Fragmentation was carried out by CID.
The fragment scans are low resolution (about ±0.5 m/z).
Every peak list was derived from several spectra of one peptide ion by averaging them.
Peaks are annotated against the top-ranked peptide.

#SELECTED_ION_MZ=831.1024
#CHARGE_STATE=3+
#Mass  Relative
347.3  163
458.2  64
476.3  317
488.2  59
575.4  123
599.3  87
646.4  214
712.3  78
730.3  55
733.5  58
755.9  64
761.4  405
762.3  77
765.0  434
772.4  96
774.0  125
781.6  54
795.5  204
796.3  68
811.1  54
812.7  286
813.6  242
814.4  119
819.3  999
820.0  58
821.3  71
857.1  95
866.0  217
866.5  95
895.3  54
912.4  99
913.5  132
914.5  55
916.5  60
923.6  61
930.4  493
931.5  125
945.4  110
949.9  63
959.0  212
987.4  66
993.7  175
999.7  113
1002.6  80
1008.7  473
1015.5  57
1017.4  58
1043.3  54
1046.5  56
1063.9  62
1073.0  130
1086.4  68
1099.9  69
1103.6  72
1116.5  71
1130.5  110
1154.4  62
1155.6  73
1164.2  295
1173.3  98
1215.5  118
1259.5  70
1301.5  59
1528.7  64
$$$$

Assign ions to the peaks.
347.3  y3
458.2  y4-18
476.3  y4
488.2  b4
575.4  y5
646.4  y6
712.3  b6-18
730.3  b6
761.4  y7
762.3  y7 M+1
765.0  b14-18^2+
772.4  y15-18^2+
774.0  b14^2+
781.6  y15^2+
857.1  b16-18^2+
866.0  b16^2+
912.4  b8-18
913.5  b8-17
923.6  b17^2+
930.4  b8
931.5  b8 M+1
945.4  y9 or y18^2+
959.0  b18^2+
993.7  y19-18^2+
999.7  b19-18^2+ or b9-18
1002.6  y19^2+
1008.7  b19^2+
1017.4  b9
1046.5  y10
1073.0  b20^2+
1103.6  y11
1116.5  b21^2+
1130.5  b10
1164.2  b22-18^2+
1173.3  b22^2+ or y22-18^2+
1259.5  b11
1528.7  b14-18

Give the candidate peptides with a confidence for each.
{"QFLVNQTVSLEEGTLADAVESLK": "confident, 99%"}

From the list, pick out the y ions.
y3, y4, y5, y6, y7, y10, y11, y15 and y19.